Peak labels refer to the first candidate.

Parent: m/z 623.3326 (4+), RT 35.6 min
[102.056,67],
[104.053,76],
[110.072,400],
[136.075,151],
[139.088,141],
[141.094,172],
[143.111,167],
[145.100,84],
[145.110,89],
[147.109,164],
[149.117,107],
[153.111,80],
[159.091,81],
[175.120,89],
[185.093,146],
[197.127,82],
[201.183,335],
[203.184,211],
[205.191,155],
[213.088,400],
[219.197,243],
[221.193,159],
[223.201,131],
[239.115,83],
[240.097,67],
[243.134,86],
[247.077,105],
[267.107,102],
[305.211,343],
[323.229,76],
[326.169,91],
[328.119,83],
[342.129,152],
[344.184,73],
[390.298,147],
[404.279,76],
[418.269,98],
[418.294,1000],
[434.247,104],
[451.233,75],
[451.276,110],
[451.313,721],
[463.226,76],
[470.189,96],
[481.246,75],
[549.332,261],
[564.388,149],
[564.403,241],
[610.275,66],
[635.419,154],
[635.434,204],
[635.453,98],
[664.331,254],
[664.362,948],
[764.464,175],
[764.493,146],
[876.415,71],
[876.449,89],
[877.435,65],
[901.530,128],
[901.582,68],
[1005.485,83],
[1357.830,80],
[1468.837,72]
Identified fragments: 451.313 y1, 564.403 y2, 635.434 y3, 764.493 y4, 901.530 y5, 451.276 y5++, 418.294 b1, 549.332 b2, 664.362 b3, 876.449 b5, 1005.485 b6, 1468.837 y10-NH3, 390.298 a1, 185.093 internal-DP-CO, 213.088 internal-DP, 239.115 internal-HE-CO, 243.134 internal-LE, 267.107 internal-HE, 326.169 internal-LET-H2O, 342.129 internal-PDE, 344.184 internal-LET, 470.189 internal-PDEQ, 102.056 E immonium, 104.053 M immonium, 110.072 H immonium, 305.211 whole tag
Best match: (itraq8)-IMDPDEQLETLHEALK(itraq8) [99%]
Modifications: an iTRAQ 8-plex tag on the N-terminus and an iTRAQ 8-plex tag on K16
Elemental formula: C95[13C]14H180N26[15N]2O35S
Precursor error: -11.4 ppm
Intensity explained: 57%
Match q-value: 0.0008
Order taken from the database: P4-D5, Q7-L11

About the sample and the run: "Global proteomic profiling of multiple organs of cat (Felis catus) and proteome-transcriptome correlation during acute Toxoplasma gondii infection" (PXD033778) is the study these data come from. The sample was sourced from Felis catus. Tissue lysed in urea/thiourea, trypsin digestion, 8-plex iTRAQ labelling, SCX into 20 fractions, nanoLC on C18, TripleTOF 5600 data-dependent acquisition. Sample conditions: time: 7 days post-infection. The protease here was trypsin. Tandem mass spectra were obtained on TripleTOF 5600.